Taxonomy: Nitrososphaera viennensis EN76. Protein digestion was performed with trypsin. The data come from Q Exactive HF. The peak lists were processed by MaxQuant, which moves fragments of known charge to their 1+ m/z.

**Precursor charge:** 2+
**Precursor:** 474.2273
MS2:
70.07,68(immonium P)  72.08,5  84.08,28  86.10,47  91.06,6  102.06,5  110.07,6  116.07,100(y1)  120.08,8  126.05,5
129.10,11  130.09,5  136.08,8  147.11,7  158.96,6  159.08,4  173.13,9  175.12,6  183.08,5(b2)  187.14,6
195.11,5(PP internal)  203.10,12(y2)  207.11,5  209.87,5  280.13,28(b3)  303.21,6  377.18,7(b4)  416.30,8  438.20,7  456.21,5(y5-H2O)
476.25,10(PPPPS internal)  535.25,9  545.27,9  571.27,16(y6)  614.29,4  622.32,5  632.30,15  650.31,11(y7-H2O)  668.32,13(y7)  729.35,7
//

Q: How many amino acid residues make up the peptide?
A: It has 10 residues.

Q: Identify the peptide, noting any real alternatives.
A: (pyro)-QAPPPPSSSP [very high]

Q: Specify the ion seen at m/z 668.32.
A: Ion y7 is the peak at m/z 668.32: the last 7 residues (PPPSSSP), charge 1+.

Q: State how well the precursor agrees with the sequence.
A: The computed m/z is 474.2271; the error is therefore +0.5 ppm.